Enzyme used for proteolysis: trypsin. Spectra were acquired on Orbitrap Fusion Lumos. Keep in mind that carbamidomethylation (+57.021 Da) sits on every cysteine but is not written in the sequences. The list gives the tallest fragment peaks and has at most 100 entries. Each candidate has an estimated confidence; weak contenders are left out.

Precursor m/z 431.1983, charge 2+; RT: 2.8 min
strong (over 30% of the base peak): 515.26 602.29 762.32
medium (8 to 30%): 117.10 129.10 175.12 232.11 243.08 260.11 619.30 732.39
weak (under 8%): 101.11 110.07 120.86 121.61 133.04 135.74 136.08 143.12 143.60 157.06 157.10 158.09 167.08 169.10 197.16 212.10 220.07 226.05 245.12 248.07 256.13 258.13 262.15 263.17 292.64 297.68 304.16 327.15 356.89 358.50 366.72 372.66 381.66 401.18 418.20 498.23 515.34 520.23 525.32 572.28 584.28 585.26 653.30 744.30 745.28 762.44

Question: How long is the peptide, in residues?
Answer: It contains 7 residues.

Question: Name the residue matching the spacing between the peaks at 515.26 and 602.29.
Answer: The separation is 87.03, consistent with serine (S) at residue mass 87.03.

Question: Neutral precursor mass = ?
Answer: Neutral mass: 860.382 Da; formula: (m/z − 1.00728) × 2.

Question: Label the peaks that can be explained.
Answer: 175.12 (y1 +R), 304.16 (y2 +E), 418.20 (y3 +N), 515.26 (y4 +P), 258.13 (y4^2+), 602.29 (y5 +S), 762.32 (y6 +C), 381.66 (y6^2+), 260.11 (b2 +VC), 158.09 (y1-NH3), 401.18 (y3-NH3), 498.23 (y4-NH3), 584.28 (y5-H2O), 585.26 (y5-NH3), 292.64 (y5-H2O^2+), 744.30 (y6-H2O), 372.66 (y6-H2O^2+), 232.11 (a2), 212.10 (internal PN), 220.07 (internal CS-CO), 248.07 (internal CS), 133.04 (immonium C(cam))

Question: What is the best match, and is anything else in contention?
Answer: VCSPNER
Estimated probability: 99%

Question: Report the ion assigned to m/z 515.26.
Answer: The annotation at m/z 515.26 is y4, which stands for the last 4 residues (PNER), charge 1+.

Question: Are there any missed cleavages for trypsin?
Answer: None present.